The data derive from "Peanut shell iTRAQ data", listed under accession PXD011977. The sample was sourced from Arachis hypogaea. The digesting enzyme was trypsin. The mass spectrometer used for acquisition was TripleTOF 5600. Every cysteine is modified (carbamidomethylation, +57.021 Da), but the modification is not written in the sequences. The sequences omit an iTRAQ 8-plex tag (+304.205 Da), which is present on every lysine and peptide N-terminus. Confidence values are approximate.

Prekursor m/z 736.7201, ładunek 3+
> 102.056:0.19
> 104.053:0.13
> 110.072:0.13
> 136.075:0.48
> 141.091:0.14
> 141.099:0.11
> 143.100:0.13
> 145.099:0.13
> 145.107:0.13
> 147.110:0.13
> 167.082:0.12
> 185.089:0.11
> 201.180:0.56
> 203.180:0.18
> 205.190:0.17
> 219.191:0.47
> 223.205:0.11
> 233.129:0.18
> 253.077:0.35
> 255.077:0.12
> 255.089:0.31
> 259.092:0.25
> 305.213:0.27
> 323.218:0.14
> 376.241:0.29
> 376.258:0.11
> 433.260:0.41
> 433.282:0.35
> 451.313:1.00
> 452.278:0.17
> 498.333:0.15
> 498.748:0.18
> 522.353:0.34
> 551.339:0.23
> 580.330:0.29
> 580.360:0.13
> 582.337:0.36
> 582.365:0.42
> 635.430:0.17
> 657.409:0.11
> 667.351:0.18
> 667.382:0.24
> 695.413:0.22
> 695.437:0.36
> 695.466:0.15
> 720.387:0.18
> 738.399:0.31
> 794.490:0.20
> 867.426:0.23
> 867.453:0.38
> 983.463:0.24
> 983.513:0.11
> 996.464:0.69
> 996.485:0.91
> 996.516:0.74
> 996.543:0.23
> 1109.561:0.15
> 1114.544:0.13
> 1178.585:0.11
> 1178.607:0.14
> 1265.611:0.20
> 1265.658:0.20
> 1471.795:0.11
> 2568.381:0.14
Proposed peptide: QFSAEEISSMVLMK (0.99)
Molecular formula: C83[13C]14H162N22[15N]2O29S2 | Precursor mass error: -18.4 ppm | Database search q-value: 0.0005
Peaks accounted for:
102.056  imm(E)
104.053  imm(M)
433.260  b1
451.313  y1
580.330  b2
582.365  y2
667.382  b3
695.437  y3
720.387  b4-H2O
738.399  b4
794.490  y4
867.453  b5
996.485  b6
1109.561  b7
1178.607  b8-H2O
1265.611  b9-H2O